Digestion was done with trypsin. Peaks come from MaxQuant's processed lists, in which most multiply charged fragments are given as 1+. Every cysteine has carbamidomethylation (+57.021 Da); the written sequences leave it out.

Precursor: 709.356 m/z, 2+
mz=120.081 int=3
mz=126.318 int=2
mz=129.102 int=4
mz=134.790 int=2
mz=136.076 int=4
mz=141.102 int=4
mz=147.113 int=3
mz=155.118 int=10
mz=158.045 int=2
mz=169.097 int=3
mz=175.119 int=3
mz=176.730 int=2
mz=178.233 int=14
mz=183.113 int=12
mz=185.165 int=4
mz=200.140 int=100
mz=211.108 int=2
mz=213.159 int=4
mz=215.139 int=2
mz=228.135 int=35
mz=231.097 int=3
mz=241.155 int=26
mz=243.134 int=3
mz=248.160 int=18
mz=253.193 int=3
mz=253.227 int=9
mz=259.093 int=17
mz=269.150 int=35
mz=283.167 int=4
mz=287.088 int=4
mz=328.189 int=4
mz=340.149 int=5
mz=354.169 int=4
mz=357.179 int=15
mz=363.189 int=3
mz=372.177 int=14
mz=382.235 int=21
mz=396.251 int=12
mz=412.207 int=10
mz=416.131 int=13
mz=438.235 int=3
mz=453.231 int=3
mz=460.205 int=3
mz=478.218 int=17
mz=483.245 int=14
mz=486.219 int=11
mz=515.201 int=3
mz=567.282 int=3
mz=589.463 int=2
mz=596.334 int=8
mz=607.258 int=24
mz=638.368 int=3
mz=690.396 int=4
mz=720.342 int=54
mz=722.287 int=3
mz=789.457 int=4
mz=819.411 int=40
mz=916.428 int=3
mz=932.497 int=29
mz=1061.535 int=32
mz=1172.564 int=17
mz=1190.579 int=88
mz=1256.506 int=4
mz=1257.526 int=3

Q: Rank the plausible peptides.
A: NIEELVLEDDTK
Est. probability: 0.99

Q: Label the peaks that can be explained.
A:
m/z 129.10: y1-H2O
m/z 147.11: y1
m/z 185.17: int LV-CO
m/z 200.14: a2
m/z 211.11: b2-NH3
m/z 213.16: int LV
m/z 215.14: int IE-CO
m/z 228.14: b2
m/z 231.10: int EE-CO
m/z 243.13: int IE
m/z 248.16: y2
m/z 259.09: int EE
m/z 340.15: b3-NH3
m/z 354.17: int IEE-H2O
m/z 357.18: b3
m/z 363.19: y3
m/z 372.18: int IEE
m/z 460.21: y4-H2O
m/z 478.22: y4
m/z 486.22: b4
m/z 607.26: y5
m/z 720.34: y6
m/z 819.41: y7
m/z 932.50: y8
m/z 1061.54: y9
m/z 1172.56: y10-H2O
m/z 1190.58: y10

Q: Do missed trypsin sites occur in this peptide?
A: No, none.

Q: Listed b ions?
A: b2, b3 and b4.

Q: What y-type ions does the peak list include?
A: y1, y2, y3, y4, y5, y6, y7, y8, y9 and y10.